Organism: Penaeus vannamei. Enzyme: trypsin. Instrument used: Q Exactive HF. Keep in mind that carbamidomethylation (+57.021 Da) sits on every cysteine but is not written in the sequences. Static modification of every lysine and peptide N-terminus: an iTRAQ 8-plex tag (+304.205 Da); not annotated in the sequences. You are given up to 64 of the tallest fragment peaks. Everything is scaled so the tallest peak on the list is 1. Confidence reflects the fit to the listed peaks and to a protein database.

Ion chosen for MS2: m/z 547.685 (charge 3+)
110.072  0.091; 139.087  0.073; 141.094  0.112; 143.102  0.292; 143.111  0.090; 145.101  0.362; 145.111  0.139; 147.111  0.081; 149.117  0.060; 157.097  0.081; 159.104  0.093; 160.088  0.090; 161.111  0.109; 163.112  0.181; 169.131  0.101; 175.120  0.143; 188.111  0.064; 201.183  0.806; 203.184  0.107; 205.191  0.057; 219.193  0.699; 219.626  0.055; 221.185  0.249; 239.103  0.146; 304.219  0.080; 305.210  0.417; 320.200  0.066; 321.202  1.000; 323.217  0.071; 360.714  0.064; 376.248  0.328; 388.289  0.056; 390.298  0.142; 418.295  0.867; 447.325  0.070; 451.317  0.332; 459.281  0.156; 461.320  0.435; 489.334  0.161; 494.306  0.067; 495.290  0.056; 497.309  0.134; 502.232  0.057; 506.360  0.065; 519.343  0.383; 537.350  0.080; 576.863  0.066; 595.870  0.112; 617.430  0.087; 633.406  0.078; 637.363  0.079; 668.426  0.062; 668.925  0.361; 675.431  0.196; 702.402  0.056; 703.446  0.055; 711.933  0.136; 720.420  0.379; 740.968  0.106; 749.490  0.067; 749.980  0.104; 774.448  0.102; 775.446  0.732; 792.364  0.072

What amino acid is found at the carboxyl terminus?
Lysine, i.e. K.

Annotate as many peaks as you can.
305.21 (cleaved tag); 360.71 (y4 2+); 376.25 (b1); 451.32 (y1); 461.32 (b3 2+); 489.33 (b2); 576.86 (y5 2+); 595.87 (b6 2+); 633.41 (y6 2+); 702.40 (y4-H2O); 720.42 (y4)

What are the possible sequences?
  ALKPGDK (0.95)

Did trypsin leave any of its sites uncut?
The peptide contains none.

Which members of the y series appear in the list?
y1, y4, y5 and y6.